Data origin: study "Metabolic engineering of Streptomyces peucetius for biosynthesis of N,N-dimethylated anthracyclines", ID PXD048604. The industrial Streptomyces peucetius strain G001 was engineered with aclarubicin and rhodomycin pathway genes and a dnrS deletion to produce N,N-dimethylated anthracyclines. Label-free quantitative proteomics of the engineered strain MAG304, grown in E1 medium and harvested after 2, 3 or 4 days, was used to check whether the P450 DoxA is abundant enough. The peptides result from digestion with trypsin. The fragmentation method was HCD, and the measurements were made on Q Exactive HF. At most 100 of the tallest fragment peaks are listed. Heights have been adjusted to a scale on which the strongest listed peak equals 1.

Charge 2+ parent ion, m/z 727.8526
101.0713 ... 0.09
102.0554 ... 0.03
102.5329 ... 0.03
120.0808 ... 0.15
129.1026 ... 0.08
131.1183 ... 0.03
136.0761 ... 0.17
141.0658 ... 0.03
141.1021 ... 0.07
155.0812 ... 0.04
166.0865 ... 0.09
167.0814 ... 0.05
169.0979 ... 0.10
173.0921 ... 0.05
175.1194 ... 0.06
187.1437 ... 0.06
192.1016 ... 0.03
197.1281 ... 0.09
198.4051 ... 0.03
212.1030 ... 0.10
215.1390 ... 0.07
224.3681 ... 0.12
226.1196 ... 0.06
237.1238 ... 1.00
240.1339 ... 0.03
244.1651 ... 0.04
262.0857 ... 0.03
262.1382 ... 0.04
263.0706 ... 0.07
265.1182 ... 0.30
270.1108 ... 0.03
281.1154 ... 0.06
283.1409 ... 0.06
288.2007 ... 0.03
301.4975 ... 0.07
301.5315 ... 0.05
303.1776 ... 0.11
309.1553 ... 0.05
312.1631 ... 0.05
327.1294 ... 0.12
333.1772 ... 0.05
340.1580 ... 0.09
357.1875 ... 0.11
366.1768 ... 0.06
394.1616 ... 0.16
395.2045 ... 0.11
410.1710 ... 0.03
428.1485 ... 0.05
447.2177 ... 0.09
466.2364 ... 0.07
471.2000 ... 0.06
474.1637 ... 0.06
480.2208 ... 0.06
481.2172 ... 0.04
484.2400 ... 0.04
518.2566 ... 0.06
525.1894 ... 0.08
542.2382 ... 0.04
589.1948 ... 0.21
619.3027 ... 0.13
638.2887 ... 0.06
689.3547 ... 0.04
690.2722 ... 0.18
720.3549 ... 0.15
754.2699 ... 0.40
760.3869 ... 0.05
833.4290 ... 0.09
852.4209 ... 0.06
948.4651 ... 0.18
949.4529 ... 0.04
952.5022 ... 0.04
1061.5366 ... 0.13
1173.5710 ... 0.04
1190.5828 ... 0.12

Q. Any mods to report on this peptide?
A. No, there is none to report.

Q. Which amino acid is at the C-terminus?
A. Lysine, K.

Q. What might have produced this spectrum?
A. TYEIDLTTANADK, probability 99%

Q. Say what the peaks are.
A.
262.1382: y2
333.1772: y3
447.2177: y4
518.2566: y5
619.3027: y6
720.3549: y7
833.4290: y8
948.4651: y9
1061.5366: y10
1190.5828: y11
265.1182: b2
394.1616: b3
129.1026: y1-H2O
1173.5710: y11-NH3
237.1238: a2
102.0554: imm. E
136.0761: imm. Y

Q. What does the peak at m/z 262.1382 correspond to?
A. m/z 262.1382 = y2; the last 2 residues (DK), charge 1+.

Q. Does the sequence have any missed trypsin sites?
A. None.